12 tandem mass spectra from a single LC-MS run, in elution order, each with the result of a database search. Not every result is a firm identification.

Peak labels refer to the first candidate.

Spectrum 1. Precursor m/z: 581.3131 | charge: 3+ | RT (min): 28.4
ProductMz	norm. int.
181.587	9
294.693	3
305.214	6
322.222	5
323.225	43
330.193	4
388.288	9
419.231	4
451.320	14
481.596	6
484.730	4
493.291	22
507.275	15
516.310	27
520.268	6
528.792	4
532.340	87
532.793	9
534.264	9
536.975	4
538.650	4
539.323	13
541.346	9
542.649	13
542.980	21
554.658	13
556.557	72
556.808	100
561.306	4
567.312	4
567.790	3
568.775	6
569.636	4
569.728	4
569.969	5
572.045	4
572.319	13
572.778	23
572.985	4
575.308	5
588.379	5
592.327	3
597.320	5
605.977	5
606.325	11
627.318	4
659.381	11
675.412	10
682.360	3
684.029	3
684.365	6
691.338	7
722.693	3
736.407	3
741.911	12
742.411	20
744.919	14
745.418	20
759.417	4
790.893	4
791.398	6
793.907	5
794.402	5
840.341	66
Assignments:
| m/z | ion |
|---|---|
| 451.320 | y1+ |
| 588.379 | y2+ |
| 294.693 | y2++ |
| 675.412 | y3+ |
| 493.291 | y6++ |
| 484.730 | b5++ |
| 534.264 | b6++ |
| 567.790 | y7-H2O++ |
| 592.327 | y8-H3PO4++ |
| 659.381 | b3-H3PO4+ |
| 330.193 | b3-H3PO4++ |
| 528.792 | b7-H3PO4++ |
| 568.775 | b7-H2O++ |
| 597.320 | b8-H3PO4++ |
| 575.308 | prec-H2O+++ |
| 305.214 | cleaved tag |
Peptide call: [TMTpro]-RES[Phospho]PNVSHK[TMTpro] 0.90
Formula: C59[13C]14H123N18[15N]4O24P
Theoretical neutral mass: 1740.9169 Da
Backbone bonds with an ion: 5 of 8
Observed mass: 1740.917 Da

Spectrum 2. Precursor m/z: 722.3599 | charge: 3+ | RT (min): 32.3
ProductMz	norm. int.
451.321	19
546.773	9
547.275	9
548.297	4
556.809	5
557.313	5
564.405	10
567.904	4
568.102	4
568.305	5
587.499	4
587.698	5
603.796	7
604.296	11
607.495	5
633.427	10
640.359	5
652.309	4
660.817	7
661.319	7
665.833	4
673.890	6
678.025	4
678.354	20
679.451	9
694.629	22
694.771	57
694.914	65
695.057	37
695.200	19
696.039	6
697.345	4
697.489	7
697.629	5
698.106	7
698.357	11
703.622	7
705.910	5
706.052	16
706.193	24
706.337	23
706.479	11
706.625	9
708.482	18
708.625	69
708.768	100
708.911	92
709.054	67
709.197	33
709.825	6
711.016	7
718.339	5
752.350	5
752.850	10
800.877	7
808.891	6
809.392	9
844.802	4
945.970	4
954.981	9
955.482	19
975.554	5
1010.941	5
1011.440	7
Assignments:
| m/z | ion |
|---|---|
| 451.321 | y1+ |
| 564.405 | y2+ |
| 955.482 | b6+ |
| 546.773 | b7++ |
| 603.796 | b8++ |
| 660.817 | b9++ |
| 633.427 | y3-H3PO4+ |
| 975.554 | y6-H3PO4+ |
| 556.809 | y7-H3PO4++ |
| 652.309 | b9-NH3++ |
| 752.350 | b11-H3PO4++ |
| 808.891 | b12-H3PO4++ |
| 547.275 | b7++ isotope |
| 557.313 | y7-H3PO4++ isotope |
| 661.319 | b9++ isotope |
| 809.392 | b12-H3PO4++ isotope |
Peptide call: [TMTpro]-GTNNTYHNNNS[Phospho]IK[TMTpro] 0.90
Formula: C76[13C]14H144N23[15N]4O32P
Theoretical neutral mass: 2164.0559 Da
Backbone bonds with an ion: 6 of 12
Observed mass: 2164.058 Da

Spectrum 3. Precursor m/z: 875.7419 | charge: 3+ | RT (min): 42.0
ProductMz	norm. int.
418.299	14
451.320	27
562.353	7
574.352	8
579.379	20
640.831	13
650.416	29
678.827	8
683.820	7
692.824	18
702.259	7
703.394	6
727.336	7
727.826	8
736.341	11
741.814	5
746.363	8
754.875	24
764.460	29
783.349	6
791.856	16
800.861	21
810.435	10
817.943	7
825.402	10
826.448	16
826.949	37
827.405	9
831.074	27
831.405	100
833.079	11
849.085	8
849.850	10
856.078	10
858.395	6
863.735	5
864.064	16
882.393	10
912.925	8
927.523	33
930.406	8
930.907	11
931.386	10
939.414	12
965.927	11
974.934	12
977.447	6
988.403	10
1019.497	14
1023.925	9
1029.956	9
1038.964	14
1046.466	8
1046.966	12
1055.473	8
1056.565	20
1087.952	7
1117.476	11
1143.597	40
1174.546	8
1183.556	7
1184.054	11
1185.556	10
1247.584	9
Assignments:
| m/z | ion |
|---|---|
| 451.320 | y1+ |
| 579.379 | y2+ |
| 650.416 | y3+ |
| 764.460 | y4+ |
| 927.523 | y5+ |
| 1056.565 | y6+ |
| 1143.597 | y7+ |
| 640.831 | y8++ |
| 754.875 | y10++ |
| 912.925 | y13++ |
| 977.447 | y14++ |
| 418.299 | b1+ |
| 1117.476 | b7+ |
| 741.814 | b10++ |
| 849.850 | b12++ |
| 931.386 | b13++ |
| 988.403 | b14++ |
| 1023.925 | b15++ |
| 1087.952 | b16++ |
| 562.353 | y2-NH3+ |
| 746.363 | y10-NH3++ |
| 1055.473 | y16-H3PO4++ |
| 574.352 | b3-H3PO4+ |
| 703.394 | b4-H3PO4+ |
| 1019.497 | b7-H3PO4+ |
| 1247.584 | b9-H3PO4+ |
| 692.824 | b10-H3PO4++ |
| 736.341 | b11-H3PO4++ |
| 800.861 | b12-H3PO4++ |
| 882.393 | b13-H3PO4++ |
| 939.414 | b14-H3PO4++ |
| 974.934 | b15-H3PO4++ |
| 1038.964 | b16-H3PO4++ |
Peptide call: [TMTpro]-ISS[Phospho]ESNDNNHSEYNAQK[TMTpro] 0.65 or [TMTpro]-IS[Phospho]SESNDNNHSEYNAQK[TMTpro] 0.30
Observed mass: 2624.204 Da

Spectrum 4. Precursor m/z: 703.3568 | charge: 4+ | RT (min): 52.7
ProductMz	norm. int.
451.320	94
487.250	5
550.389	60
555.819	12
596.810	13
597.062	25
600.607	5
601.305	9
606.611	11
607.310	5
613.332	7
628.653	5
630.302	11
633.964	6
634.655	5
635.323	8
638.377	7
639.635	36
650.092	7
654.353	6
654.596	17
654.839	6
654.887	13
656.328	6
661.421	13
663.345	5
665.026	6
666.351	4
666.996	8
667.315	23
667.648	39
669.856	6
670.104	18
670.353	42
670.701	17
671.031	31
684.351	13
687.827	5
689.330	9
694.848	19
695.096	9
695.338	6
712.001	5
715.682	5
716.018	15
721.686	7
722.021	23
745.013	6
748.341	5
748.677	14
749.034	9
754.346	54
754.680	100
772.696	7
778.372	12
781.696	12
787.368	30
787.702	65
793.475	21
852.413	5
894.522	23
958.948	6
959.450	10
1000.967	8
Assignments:
| m/z | ion |
|---|---|
| 451.320 | y1+ |
| 550.389 | y2+ |
| 793.475 | y4+ |
| 894.522 | y5+ |
| 555.819 | b4++ |
| 613.332 | b5++ |
| 606.611 | b10+++ |
| 958.948 | b11++ |
| 639.635 | b11+++ |
| 754.346 | b14+++ |
| 787.368 | b15+++ |
| 661.421 | y3-H2O+ |
| 1000.967 | b12-NH3++ |
| 754.680 | b14+++ isotope |
| 787.702 | b15+++ isotope |
| 959.450 | b11++ isotope |
Peptide call: [TMTpro]-EK[TMTpro]EDDHS[Phospho]SSNVTNEVK[TMTpro] 0.30 or [TMTpro]-EK[TMTpro]EDDHSS[Phospho]SNVTNEVK[TMTpro] 0.30 or [TMTpro]-EK[TMTpro]EDDHSSS[Phospho]NVTNEVK[TMTpro] 0.25
Observed mass: 2809.398 Da

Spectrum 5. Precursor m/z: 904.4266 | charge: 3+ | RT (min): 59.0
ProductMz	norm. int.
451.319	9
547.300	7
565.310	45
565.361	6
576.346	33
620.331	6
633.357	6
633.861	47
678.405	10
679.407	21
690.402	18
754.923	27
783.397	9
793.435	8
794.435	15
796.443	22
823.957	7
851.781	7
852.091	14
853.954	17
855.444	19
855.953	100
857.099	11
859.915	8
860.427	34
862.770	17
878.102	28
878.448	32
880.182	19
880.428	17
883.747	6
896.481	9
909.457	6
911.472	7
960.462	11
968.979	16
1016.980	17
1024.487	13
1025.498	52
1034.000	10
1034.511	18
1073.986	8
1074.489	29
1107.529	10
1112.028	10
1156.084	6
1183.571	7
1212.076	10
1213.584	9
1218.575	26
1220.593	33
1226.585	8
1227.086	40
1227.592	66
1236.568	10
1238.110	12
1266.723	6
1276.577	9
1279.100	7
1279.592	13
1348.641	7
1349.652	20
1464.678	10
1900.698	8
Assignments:
| m/z | ion |
|---|---|
| 565.310 | y4+ |
| 620.331 | b3+ |
| 783.397 | b4+ |
| 896.481 | b5+ |
| 1073.986 | b15++ |
| 547.300 | y4-H2O+ |
| 1464.678 | b10-NH3+ |
Peptide call: [TMTpro]-SNNYIHGNNYIRS[Phospho]NDLYNR 0.60 or [TMTpro]-SNNYIHGNNY[Phospho]IRSNDLYNR 0.25
Observed mass: 2710.258 Da

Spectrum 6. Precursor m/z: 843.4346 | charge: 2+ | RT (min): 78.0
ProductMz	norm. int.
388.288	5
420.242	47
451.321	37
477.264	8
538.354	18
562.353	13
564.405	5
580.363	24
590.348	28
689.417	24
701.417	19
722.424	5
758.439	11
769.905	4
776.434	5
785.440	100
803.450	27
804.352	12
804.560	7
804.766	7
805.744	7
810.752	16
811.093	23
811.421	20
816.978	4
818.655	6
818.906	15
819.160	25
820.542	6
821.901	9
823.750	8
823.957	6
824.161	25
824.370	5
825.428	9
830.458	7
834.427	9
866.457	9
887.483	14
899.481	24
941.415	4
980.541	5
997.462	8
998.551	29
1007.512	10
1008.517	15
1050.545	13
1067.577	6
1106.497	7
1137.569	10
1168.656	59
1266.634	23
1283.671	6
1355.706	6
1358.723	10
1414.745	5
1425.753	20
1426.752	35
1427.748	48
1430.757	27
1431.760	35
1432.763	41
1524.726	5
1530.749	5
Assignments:
| m/z | ion |
|---|---|
| 451.321 | y1+ |
| 538.354 | y2+ |
| 701.417 | y3+ |
| 830.458 | y4+ |
| 997.462 | y5+ |
| 1266.634 | y8+ |
| 420.242 | b1+ |
| 477.264 | b2+ |
| 590.348 | b3+ |
| 689.417 | b4+ |
| 899.481 | y5-H3PO4+ |
| 998.551 | y6-H3PO4+ |
| 1168.656 | y8-H3PO4+ |
| 758.439 | b5-H3PO4+ |
| 887.483 | b6-H3PO4+ |
| 1050.545 | b7-H3PO4+ |
| 1137.569 | b8-H3PO4+ |
| 562.353 | a3+ |
| 834.427 | prec-H2O++ |
Peptide call: [TMTpro]-DGIVS[Phospho]EYSK[TMTpro] 0.99
Formula: C59[13C]14H119N12[15N]4O26P
Theoretical neutral mass: 1684.8570 Da
Backbone bonds with an ion: 8 of 8
Observed mass: 1684.855 Da

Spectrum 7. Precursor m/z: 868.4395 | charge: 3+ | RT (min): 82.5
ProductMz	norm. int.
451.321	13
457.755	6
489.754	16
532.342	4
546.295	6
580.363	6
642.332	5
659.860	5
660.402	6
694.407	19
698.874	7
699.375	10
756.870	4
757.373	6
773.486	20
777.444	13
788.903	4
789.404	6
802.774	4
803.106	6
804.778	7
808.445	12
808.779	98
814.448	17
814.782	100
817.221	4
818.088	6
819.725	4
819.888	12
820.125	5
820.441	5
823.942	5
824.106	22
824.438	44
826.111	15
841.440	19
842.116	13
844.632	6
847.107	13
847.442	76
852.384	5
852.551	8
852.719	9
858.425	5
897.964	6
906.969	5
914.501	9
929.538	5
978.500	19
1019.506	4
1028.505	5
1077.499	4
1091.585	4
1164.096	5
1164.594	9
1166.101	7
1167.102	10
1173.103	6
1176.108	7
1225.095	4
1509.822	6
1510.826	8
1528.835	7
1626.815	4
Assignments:
| m/z | ion |
|---|---|
| 451.321 | y1+ |
| 580.363 | y2+ |
| 694.407 | y3+ |
| 841.440 | y4+ |
| 978.500 | y5+ |
| 489.754 | y5++ |
| 1091.585 | y6+ |
| 546.295 | y6++ |
| 659.860 | y8++ |
| 788.903 | y10++ |
| 532.342 | b2+ |
| 660.402 | b3+ |
| 773.486 | b4+ |
| 777.444 | y4-CH4SO+ |
| 914.501 | y5-CH4SO+ |
| 457.755 | y5-CH4SO++ |
| 929.538 | b6-H3PO4+ |
| 847.107 | prec-CH4SO+++ |
| 789.404 | y10++ isotope |
Peptide call: [TMTpro]-NLQLSS[Phospho]EENIIHM[Oxidation]NEK[TMTpro] 0.55 or [TMTpro]-NLQLS[Phospho]SEENIIHM[Oxidation]NEK[TMTpro] 0.45
Observed mass: 2602.297 Da

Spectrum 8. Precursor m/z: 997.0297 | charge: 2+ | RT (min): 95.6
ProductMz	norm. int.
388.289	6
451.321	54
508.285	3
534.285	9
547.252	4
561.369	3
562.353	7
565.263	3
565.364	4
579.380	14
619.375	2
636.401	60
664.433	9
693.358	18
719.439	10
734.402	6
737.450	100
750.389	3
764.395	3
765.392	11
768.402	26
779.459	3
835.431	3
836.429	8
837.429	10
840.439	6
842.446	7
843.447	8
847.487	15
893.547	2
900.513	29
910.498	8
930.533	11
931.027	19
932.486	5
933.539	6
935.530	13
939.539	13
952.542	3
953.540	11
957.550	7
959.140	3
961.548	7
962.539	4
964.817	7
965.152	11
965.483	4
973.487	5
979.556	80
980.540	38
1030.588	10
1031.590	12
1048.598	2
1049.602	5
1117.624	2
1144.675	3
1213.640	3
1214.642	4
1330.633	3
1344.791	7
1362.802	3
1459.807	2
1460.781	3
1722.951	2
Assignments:
| m/z | ion |
|---|---|
| 451.321 | y1+ |
| 565.364 | y2+ |
| 664.433 | y3+ |
| 779.459 | y4+ |
| 534.285 | b2+ |
| 734.402 | b4+ |
| 847.487 | b5+ |
| 1048.598 | y7-H3PO4+ |
Peptide call: [TMTpro]-NDSIIS[Phospho]SLDVNK[TMTpro] 0.65 or [TMTpro]-NDSIISS[Phospho]LDVNK[TMTpro] 0.35
Observed mass: 1992.045 Da

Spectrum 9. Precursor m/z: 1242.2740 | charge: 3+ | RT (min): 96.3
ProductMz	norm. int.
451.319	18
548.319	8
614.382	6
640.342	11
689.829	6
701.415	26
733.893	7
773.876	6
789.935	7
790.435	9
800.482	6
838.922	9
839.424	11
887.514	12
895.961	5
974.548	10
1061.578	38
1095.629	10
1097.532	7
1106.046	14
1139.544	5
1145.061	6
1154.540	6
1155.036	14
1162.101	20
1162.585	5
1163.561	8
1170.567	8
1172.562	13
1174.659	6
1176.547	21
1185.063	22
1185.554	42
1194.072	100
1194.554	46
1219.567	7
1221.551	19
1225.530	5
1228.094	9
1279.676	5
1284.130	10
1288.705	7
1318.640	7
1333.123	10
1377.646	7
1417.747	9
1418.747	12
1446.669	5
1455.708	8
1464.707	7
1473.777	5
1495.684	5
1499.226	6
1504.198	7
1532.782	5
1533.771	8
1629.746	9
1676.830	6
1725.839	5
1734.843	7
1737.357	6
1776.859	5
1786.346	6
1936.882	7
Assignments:
| m/z | ion |
|---|---|
| 451.319 | y1+ |
| 614.382 | y2+ |
| 701.415 | y3+ |
| 800.482 | y4+ |
| 887.514 | y5+ |
| 974.548 | y6+ |
| 1061.578 | y7+ |
| 1174.659 | y8+ |
| 1288.705 | y9+ |
| 1417.747 | y10+ |
| 1532.782 | y11+ |
| 1095.629 | b4+ |
| 548.319 | b4++ |
| 1377.646 | b6+ |
| 1676.830 | b9+ |
| 838.922 | b9++ |
| 1154.540 | b14++ |
| 1279.676 | b6-H3PO4+ |
| 640.342 | b6-H3PO4++ |
| 1446.669 | b7-H2O+ |
| 789.935 | b9-H3PO4++ |
| 1504.198 | b21-NH3++ |
| 790.435 | b9-H3PO4++ isotope |
| 839.424 | b9++ isotope |
| 1155.036 | b14++ isotope |
| 1418.747 | y10+ isotope |
Peptide call: [TMTpro]-K[TMTpro]NEDS[Phospho]DSVILC[Carbamidomethyl]NEDENISSSVSYK[TMTpro] 0.98
Formula: C135[13C]21H254N33[15N]6O60PS
Theoretical neutral mass: 3723.8008 Da
Backbone bonds with an ion: 14 of 23
Observed mass: 3723.800 Da

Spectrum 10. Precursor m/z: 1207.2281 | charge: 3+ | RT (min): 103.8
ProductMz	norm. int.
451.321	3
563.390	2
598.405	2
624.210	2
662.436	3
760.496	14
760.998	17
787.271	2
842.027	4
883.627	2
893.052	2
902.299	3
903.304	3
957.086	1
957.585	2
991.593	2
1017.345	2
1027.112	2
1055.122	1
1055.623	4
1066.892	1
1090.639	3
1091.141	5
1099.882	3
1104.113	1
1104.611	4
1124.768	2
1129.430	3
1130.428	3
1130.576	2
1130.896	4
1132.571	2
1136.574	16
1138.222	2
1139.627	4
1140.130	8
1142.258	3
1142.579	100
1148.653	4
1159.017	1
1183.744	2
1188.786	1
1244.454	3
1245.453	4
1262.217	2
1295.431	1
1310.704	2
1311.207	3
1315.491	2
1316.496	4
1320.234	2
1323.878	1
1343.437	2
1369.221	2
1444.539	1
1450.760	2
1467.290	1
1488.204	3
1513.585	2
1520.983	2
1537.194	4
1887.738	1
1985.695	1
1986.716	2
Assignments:
| m/z | ion |
|---|---|
| 451.321 | y1+ |
| 883.627 | y2+ |
| 1124.768 | y5+ |
| 598.405 | y6++ |
| 1323.878 | y7+ |
| 662.436 | y7++ |
| 760.496 | y9++ |
| 842.027 | y10++ |
| 1104.113 | y15++ |
| 1139.627 | y16++ |
| 1310.704 | y19++ |
| 1055.122 | y15-H3PO4++ |
| 1090.639 | y16-H3PO4++ |
| 624.210 | b5-H3PO4+ |
| 787.271 | b6-H3PO4+ |
| 902.299 | b7-H3PO4+ |
| 1129.430 | b9-H3PO4+ |
| 1244.454 | b10-H3PO4+ |
| 1315.491 | b11-H3PO4+ |
| 760.998 | y9++ isotope |
| 903.304 | b7-H3PO4+ isotope |
| 1091.141 | y16-H3PO4++ isotope |
| 1130.428 | b9-H3PO4+ isotope |
| 1140.130 | y16++ isotope |
| 1245.453 | b10-H3PO4+ isotope |
| 1311.207 | y19++ isotope |
| 1316.496 | b11-H3PO4+ isotope |
Peptide call: [Acetyl]-S[Phospho]DHEMYDNIDAGAS[Phospho]QTYPVQAGAIK[TMTpro]K[TMTpro] 0.60 or [Acetyl]-S[Phospho]DHEMYDNIDAGASQT[Phospho]YPVQAGAIK[TMTpro]K[TMTpro] 0.40
Observed mass: 3618.662 Da

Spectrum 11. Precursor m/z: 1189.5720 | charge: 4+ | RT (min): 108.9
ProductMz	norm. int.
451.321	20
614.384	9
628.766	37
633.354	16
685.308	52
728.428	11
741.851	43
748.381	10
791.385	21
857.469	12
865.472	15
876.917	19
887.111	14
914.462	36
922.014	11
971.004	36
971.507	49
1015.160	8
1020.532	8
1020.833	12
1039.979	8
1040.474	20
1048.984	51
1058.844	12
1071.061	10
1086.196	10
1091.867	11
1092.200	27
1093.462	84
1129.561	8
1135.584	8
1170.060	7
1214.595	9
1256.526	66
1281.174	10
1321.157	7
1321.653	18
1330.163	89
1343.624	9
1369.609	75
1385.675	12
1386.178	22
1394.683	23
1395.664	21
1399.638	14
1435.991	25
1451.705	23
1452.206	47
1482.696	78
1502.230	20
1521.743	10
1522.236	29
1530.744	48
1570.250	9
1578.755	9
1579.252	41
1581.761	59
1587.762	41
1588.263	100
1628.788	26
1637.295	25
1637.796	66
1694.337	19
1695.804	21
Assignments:
| m/z | ion |
|---|---|
| 451.321 | y1+ |
| 614.384 | y2+ |
| 728.428 | y3+ |
| 857.469 | y4+ |
| 971.507 | y5+ |
| 1214.595 | y7+ |
| 914.462 | y9++ |
| 971.004 | y10++ |
| 1020.532 | y11++ |
| 1071.061 | y12++ |
| 1135.584 | y13++ |
| 1330.163 | y16++ |
| 887.111 | y16+++ |
| 1394.683 | y17++ |
| 1451.705 | y18++ |
| 1502.230 | y19++ |
| 1530.744 | y20++ |
| 1020.833 | y20+++ |
| 1587.762 | y21++ |
| 1058.844 | y21+++ |
| 1637.295 | y22++ |
| 1091.867 | y22+++ |
| 1129.561 | y23+++ |
| 633.354 | b3+ |
| 748.381 | b4+ |
| 1093.462 | b7+ |
| 1256.526 | b8+ |
| 1369.609 | b9+ |
| 1482.696 | b10+ |
| 1581.761 | b11+ |
| 1695.804 | b12+ |
| 865.472 | y9-H3PO4++ |
| 922.014 | y10-H3PO4++ |
| 1281.174 | y16-H3PO4++ |
| 1321.157 | y16-H2O++ |
| 1321.653 | y16-NH3++ |
| 1385.675 | y17-H2O++ |
| 1386.178 | y17-NH3++ |
| 1521.743 | y20-H2O++ |
| 1522.236 | y20-NH3++ |
| 1578.755 | y21-H2O++ |
| 1579.252 | y21-NH3++ |
| 1628.788 | y22-NH3++ |
| 1092.200 | y22+++ isotope |
| 1452.206 | y18++ isotope |
| 1588.263 | y21++ isotope |
| 1637.796 | y22++ isotope |
Peptide call: [TMTpro]-DNVDDDDYLIVNGTNEPYEETVIK[TMTpro]T[Phospho]NENENYK[TMTpro] 0.95
Formula: C184[13C]21H316N43[15N]6O77P
Theoretical neutral mass: 4754.2582 Da
Backbone bonds with an ion: 23 of 31
Observed mass: 4754.259 Da

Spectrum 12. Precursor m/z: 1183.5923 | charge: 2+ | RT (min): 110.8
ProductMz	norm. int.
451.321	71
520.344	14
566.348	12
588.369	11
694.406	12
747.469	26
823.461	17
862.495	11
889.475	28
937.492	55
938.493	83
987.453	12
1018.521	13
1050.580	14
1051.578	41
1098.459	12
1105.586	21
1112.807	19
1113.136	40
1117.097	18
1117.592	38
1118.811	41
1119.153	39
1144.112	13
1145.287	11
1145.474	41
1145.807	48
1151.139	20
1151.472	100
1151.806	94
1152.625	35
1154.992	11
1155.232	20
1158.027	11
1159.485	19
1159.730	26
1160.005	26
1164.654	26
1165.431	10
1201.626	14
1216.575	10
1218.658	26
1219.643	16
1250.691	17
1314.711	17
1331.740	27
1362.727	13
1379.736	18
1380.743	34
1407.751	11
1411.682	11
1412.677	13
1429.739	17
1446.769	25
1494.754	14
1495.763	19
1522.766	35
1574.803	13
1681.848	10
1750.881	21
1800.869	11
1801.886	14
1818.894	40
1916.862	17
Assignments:
| m/z | ion |
|---|---|
| 451.321 | y1+ |
| 566.348 | y2+ |
| 694.406 | y3+ |
| 937.492 | y5+ |
| 1050.580 | y6+ |
| 1250.691 | y8+ |
| 1379.736 | y9+ |
| 1494.754 | y10+ |
| 987.453 | b5+ |
| 588.369 | b3-H3PO4+ |
| 889.475 | b5-H3PO4+ |
| 1018.521 | b6-H3PO4+ |
| 1117.592 | b7-H3PO4+ |
| 1411.682 | b9-H2O+ |
| 1574.803 | b11-H3PO4+ |
| 1412.677 | b9-H2O+ isotope |
| 1495.763 | y10+ isotope |
Peptide call: [TMTpro]-T[Phospho]ISWDEVTINEQDK[TMTpro] 0.60 or [TMTpro]-TIS[Phospho]WDEVTINEQDK[TMTpro] 0.35
Observed mass: 2365.170 Da

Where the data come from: Organism of origin: Plasmodium falciparum 3D7. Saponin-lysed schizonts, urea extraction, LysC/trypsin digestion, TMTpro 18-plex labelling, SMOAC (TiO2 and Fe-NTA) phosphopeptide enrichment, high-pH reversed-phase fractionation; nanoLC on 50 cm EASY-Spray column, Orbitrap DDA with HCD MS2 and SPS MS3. The sample: strain: 3D7; material: schizonts; treatment: compound 2 for 2 h then washout for 15 min; extract: phosphopeptides (SMOAC TiO2 and Fe-NTA), high pH reversed-phase fraction; tmt mix: PKG-GFP control, pkg T695A and pkg T695E lines (rapamycin treated), 3 biological x 2 technical replicates; fraction: 4. For digestion, trypsin was used. The fragmentation method was CID, and the measurements were made on Orbitrap Eclipse.